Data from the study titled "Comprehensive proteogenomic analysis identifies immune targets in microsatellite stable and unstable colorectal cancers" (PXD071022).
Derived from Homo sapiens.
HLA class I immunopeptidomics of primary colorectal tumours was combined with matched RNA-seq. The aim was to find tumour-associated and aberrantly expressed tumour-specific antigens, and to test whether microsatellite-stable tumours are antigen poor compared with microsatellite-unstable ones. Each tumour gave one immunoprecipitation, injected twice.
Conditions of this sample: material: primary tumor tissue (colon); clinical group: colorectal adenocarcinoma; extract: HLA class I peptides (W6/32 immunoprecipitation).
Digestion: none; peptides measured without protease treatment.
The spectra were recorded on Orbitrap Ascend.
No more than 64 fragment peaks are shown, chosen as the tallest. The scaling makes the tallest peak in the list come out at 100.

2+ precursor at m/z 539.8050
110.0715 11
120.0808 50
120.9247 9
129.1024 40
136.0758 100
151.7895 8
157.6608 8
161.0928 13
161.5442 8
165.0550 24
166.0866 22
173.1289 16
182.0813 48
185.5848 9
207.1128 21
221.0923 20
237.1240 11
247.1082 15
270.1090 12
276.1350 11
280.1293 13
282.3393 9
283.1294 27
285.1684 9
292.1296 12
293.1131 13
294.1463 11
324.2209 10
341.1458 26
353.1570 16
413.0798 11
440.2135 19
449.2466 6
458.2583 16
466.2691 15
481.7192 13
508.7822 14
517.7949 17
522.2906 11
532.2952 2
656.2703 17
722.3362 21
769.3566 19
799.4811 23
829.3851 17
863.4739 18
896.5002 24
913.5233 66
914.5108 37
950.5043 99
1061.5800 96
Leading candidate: KSLRSLNNF [98%]
Mods: none
Molecular formula: C47H79N15O14
Error: +2.2 ppm
Intensity explained: 27%
Backbone bonds with an ion: 4 of 8
Protein match: U4/U6 small nuclear ribonucleoprotein Prp4 (PRPF4, O43172)
Taxon: Homo sapiens
Measured neutral mass: 1077.595 Da
Stretches of unproven order: L3-N7
Interpreted peaks: 166.09: y1+, 280.13: y2+, 863.47: y7+, 950.50: y8+, 799.48: b7+, 913.52: b8+, 896.50: b8-NH3+, 120.08: immonium F